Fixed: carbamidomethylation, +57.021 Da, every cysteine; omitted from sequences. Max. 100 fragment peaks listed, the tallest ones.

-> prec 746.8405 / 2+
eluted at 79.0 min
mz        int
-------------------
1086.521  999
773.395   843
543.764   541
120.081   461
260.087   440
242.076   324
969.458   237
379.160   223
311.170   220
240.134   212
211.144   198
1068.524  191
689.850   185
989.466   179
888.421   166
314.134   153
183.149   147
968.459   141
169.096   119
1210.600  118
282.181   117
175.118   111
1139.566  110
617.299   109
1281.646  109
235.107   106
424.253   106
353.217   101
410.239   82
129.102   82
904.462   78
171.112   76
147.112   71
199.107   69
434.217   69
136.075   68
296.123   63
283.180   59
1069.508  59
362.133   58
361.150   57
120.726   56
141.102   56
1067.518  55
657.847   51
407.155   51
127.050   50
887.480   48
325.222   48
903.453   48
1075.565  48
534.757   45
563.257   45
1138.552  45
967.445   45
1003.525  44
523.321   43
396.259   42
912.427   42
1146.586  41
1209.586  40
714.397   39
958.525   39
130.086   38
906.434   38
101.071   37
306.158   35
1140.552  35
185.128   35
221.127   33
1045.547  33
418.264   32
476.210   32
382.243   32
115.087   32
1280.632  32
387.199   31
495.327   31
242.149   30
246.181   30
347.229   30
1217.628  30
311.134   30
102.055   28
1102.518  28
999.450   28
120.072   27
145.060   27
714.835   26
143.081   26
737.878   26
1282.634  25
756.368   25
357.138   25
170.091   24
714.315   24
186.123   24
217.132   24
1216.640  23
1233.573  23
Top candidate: GSDFPTDPLEQMR
How sure: 99%
Modified residues: none | Molecular formula: C63H97N17O23S | Precursor error: +0.0 ppm | Intensity explained: 52% | Backbone bonds with an ion: 10 of 12 | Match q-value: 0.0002 | Precursor neutral mass: 1491.666 Da | Order not shown by the fragments: G1-S2, P8-L9
Fragment ions: 1086.521: y9 | 773.395: y6 | 543.764: y9^2 | 120.081: F immonium | 260.087: b3 | 242.076: b3-H2O | 379.160: a4 | 989.466: y8 | 888.421: y7 | 314.134: int PTD | 175.118: y1 | 617.299: y10^2 | 171.112: int PT-CO | 199.107: int PT | 434.217: y3 | 296.123: int PTD-H2O | 407.155: b4 | 127.050: b2-H2O | 534.757: y9-H2O^2 | 563.257: y4 | 101.071: Q immonium | 306.158: y2 | 387.199: y6^2 | 102.055: E immonium | 145.060: b2 | 756.368: y6-NH3
Likely also present: LPAAAVGDMVM[Oxidation]ATVK, charge 2, m/z 745.39; its peaks: 147.112: y1 | 211.144: b2 | 246.181: y2 | 282.181: b3 | 347.229: y3 | 353.217: b4 | 418.264: y4 | 424.253: b5 | 523.321: b6

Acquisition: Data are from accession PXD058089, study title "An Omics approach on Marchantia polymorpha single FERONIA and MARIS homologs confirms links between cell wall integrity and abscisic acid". Organism(s): Marchantia polymorpha. Recorded for this sample: run type: fraction series; material: thallus with rhizoids; pooled conditions: Tak-1, Tak-2, Mpfer-1, Mpmri-1; extract: strong cation exchange fractionation; fraction: SCX fraction 6. The digesting enzyme was trypsin. MS2 spectra: HCD, acquired on Q Exactive Plus.